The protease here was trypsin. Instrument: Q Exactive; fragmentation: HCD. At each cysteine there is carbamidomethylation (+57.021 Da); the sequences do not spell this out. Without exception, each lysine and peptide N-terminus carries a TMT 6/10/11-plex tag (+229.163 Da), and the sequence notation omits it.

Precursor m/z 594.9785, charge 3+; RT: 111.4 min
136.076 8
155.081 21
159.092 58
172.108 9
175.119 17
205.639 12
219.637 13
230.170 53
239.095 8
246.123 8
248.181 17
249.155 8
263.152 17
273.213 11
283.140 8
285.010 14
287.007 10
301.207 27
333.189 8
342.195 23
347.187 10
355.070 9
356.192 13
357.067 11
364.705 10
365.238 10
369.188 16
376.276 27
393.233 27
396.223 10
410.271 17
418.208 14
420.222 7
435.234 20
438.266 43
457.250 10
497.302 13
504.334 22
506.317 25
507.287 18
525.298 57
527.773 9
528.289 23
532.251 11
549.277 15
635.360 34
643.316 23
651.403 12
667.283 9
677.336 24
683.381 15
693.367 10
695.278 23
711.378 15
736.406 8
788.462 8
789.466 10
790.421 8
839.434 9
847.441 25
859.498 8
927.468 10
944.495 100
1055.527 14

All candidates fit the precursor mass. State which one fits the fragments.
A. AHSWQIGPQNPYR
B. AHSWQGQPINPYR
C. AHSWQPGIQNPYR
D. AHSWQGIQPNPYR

Candidate C: AHSWQPGIQNPYR. Matches among the b and y ions: 14 for A, 13 for B, 16 for C and 13 for D.

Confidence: 99%
Assignments: y8 (944.495), Imm-W (159.092), b3 (525.298), tag ion (230.170), b2 (438.266), b1 (301.207), y7 (847.441), y5 (677.336), internal PG (155.081), y3 (435.234), b3-H2O (507.287), b3^2+ (263.152), y1 (175.119), a2 (410.271), y4 (549.277), a4 (683.381), b4 (711.378), y9-NH3 (1055.527), y3-NH3 (418.208), b4^2+ (356.192), b2^2+ (219.637), a3 (497.302), y4-NH3 (532.251), a1 (273.213), internal QPGI (396.223), b4-H2O^2+ (347.187), b4-H2O (693.367), y8-NH3 (927.468), b5 (839.434), y6 (790.421), Imm-Y (136.076), internal QPG (283.140), b5^2+ (420.222)